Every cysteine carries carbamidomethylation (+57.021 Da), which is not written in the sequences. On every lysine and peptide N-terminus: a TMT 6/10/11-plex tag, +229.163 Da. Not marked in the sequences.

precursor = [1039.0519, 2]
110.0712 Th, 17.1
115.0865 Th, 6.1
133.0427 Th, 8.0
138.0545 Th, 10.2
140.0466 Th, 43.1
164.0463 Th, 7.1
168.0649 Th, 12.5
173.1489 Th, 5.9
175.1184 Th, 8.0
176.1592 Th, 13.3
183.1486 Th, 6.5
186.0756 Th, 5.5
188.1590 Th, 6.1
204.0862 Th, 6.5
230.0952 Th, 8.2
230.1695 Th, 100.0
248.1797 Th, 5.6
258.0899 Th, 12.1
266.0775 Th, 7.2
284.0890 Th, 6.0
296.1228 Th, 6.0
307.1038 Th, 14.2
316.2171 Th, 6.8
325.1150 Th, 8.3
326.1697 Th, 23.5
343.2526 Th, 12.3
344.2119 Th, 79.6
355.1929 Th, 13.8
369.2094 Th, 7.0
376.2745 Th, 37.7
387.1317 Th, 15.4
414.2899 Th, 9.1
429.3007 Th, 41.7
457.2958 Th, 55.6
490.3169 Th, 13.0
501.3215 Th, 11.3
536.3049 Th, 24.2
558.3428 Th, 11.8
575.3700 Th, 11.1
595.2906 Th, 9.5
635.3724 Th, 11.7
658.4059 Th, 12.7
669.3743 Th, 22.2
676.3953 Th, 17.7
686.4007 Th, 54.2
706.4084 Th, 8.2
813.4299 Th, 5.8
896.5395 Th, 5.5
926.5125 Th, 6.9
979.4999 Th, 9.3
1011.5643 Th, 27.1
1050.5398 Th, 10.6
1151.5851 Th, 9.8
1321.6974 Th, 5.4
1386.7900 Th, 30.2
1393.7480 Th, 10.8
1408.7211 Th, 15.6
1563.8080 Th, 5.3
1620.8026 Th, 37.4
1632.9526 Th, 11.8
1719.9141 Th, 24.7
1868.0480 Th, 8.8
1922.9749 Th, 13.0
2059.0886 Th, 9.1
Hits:
1) NIPDSGLTASSEWNK, 0.99
Modified residues: only the fixed ones | Elemental formula: C85[13C]8H147N21[15N]2O30 | Bond coverage: 11 of 14
Marked peaks:
110.0712 Th, 17.1 [unknown]
115.0865 Th, 6.1 [unknown]
133.0427 Th, 8.0 [unknown]
138.0545 Th, 10.2 [unknown]
140.0466 Th, 43.1 [unknown]
164.0463 Th, 7.1 [unknown]
168.0649 Th, 12.5 [unknown]
173.1489 Th, 5.9 [unknown]
175.1184 Th, 8.0 [unknown]
176.1592 Th, 13.3 [unknown]
183.1486 Th, 6.5 [unknown]
186.0756 Th, 5.5 [unknown]
188.1590 Th, 6.1 [unknown]
204.0862 Th, 6.5 [unknown]
230.0952 Th, 8.2 [unknown]
230.1695 Th, 100.0 [intact tag]
248.1797 Th, 5.6 [unknown]
258.0899 Th, 12.1 [unknown]
266.0775 Th, 7.2 [unknown]
284.0890 Th, 6.0 [unknown]
296.1228 Th, 6.0 [unknown]
307.1038 Th, 14.2 [unknown]
316.2171 Th, 6.8 [a1]
325.1150 Th, 8.3 [unknown]
326.1697 Th, 23.5 [internal-IPD]
343.2526 Th, 12.3 [unknown]
344.2119 Th, 79.6 [b1]
355.1929 Th, 13.8 [unknown]
369.2094 Th, 7.0 [unknown]
376.2745 Th, 37.7 [y1]
387.1317 Th, 15.4 [unknown]
414.2899 Th, 9.1 [unknown]
429.3007 Th, 41.7 [a2]
457.2958 Th, 55.6 [b2]
490.3169 Th, 13.0 [y2]
501.3215 Th, 11.3 [unknown]
536.3049 Th, 24.2 [unknown]
558.3428 Th, 11.8 [unknown]
575.3700 Th, 11.1 [unknown]
595.2906 Th, 9.5 [unknown]
635.3724 Th, 11.7 [unknown]
658.4059 Th, 12.7 [unknown]
669.3743 Th, 22.2 [b4]
676.3953 Th, 17.7 [y3]
686.4007 Th, 54.2 [unknown]
706.4084 Th, 8.2 [unknown]
813.4299 Th, 5.8 [b6]
896.5395 Th, 5.5 [unknown]
926.5125 Th, 6.9 [b7]
979.4999 Th, 9.3 [y6]
1011.5643 Th, 27.1 [unknown]
1050.5398 Th, 10.6 [y7]
1151.5851 Th, 9.8 [y8]
1321.6974 Th, 5.4 [y10]
1386.7900 Th, 30.2 [unknown]
1393.7480 Th, 10.8 [unknown]
1408.7211 Th, 15.6 [y11]
1563.8080 Th, 5.3 [unknown]
1620.8026 Th, 37.4 [y13]
1632.9526 Th, 11.8 [unknown]
1719.9141 Th, 24.7 [unknown]
1868.0480 Th, 8.8 [unknown]
1922.9749 Th, 13.0 [unknown]
2059.0886 Th, 9.1 [unknown]

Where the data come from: Sample origin: Nematostella vectensis. Experimental condition: material: decellularized mesoglea (extracellular matrix). The proteins had been digested by trypsin. Measurements were performed with Q Exactive as the instrument.